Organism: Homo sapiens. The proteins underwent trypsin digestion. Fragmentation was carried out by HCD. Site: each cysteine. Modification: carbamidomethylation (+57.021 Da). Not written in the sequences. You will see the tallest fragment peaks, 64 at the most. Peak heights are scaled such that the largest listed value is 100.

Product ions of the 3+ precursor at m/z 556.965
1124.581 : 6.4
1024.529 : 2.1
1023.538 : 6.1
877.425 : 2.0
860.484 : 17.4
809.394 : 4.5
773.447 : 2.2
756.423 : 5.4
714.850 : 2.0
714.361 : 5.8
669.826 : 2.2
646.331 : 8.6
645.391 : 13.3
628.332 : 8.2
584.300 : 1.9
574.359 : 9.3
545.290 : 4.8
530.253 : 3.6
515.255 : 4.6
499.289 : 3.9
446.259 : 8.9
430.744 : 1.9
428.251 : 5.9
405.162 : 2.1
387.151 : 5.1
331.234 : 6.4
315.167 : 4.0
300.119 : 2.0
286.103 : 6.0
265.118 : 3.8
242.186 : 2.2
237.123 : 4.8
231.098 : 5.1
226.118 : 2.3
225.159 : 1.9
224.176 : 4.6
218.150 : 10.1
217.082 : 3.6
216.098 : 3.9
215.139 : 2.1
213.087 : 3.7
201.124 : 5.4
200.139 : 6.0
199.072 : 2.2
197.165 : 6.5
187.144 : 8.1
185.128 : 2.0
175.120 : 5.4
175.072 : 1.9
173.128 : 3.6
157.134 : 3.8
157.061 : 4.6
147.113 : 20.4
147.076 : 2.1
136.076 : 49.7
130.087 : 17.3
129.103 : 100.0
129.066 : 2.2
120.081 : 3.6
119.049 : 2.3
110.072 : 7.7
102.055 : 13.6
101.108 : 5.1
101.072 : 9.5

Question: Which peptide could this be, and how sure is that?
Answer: KLSSETYSQAKDLAK
Est. probability: 99%

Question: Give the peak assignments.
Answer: [(101.072, "imm. Q"), (101.108, "a1+"), (102.055, "imm. E"), (129.103, "y1-H2O+"), (130.087, "y1-NH3+"), (136.076, "imm. Y"), (147.076, "SS-CO internal"), (147.113, "y1+"), (157.061, "SS-H2O internal"), (157.134, "LA-CO internal"), (175.072, "SS internal"), (185.128, "LA internal"), (199.072, "SE-H2O internal"), (200.139, "y2-H2O+"), (201.124, "y2-NH3+"), (213.087, "ET-H2O internal"), (216.098, "SQ internal"), (217.082, "SE internal"), (218.150, "y2+"), (224.176, "b2-H2O+"), (225.159, "b2-NH3+"), (231.098, "ET internal"), (237.123, "TY-CO internal"), (242.186, "b2+"), (265.118, "TY internal"), (315.167, "AKD internal"), (331.234, "y3+"), (405.162, "SSET internal"), (428.251, "y4-H2O+"), (430.744, "y8++"), (446.259, "y4+"), (545.290, "b5+"), (574.359, "y5+"), (628.332, "b6-H2O+"), (645.391, "y6+"), (646.331, "b6+"), (669.826, "b12++"), (714.361, "y13++"), (756.423, "y7-NH3+"), (773.447, "y7+"), (809.394, "b7+"), (860.484, "y8+"), (1023.538, "y9+"), (1124.581, "y10+")]

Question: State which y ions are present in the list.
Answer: y1, y2, y3, y4, y5, y6, y7, y8, y9, y10 and y13.

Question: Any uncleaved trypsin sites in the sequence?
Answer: Missed cleavage count: 2; located after K1 and K11.

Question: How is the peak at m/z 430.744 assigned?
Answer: That peak, m/z 430.744, is y8++: the last 8 residues (SQAKDLAK), charge 2+.